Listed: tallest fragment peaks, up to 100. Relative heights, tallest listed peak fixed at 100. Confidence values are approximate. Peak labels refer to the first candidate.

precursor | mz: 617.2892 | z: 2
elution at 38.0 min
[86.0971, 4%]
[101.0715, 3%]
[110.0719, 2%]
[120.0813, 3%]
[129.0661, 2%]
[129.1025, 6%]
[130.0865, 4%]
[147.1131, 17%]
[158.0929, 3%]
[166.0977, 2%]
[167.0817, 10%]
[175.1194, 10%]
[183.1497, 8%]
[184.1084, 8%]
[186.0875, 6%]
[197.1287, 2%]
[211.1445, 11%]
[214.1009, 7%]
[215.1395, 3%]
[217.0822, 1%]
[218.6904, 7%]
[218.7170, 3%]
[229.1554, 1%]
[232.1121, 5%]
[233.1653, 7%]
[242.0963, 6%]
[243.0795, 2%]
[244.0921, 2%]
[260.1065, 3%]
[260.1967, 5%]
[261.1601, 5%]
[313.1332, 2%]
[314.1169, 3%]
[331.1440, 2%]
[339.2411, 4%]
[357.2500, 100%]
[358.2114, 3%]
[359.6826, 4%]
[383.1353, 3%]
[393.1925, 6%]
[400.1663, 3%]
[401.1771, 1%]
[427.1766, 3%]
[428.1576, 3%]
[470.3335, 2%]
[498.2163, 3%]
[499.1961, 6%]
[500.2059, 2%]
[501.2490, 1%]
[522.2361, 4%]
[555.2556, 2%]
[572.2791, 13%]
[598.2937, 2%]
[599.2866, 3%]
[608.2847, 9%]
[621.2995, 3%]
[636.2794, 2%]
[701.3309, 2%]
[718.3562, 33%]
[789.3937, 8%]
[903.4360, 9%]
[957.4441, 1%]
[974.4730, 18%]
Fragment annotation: 175.1194 (y1); 393.1925 (y3); 522.2361 (y4); 621.2995 (y5); 718.3562 (y6); 359.6826 (y6^2); 789.3937 (y7); 903.4360 (y8); 974.4730 (y9); 260.1065 (b2); 331.1440 (b3); 158.0929 (y1-NH3); 701.3309 (y6-NH3); 957.4441 (y9-NH3); 242.0963 (b2-H2O); 243.0795 (b2-NH3); 313.1332 (b3-H2O); 314.1169 (b3-NH3); 427.1766 (b4-H2O); 428.1576 (b4-NH3); 498.2163 (b5-H2O); 499.1961 (b5-NH3); 101.0715 (a1); 232.1121 (a2); 608.2847 (prec-H2O^2)
Suggested sequence: QMANAPVESMR
Confidence: very high, 99%
Alternative assignments: none close
Chemical formula: C49H84N16O17S2; Theoretical neutral mass: 1232.5642 Da; Mass error: -0.3 ppm; Matched intensity: 36%; Backbone bonds with an ion: 8 of 10; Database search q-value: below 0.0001; Protein: BcDNA.GH02220 (OXA1L, Q9Y171); Position in protein: 248-258; Stretches of unproven order: Q1-M2, S9-M10

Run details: Sample: Drosophila melanogaster. The sample: material: flight muscle. The digesting enzyme was trypsin. Acquisition: HCD on Q Exactive HF.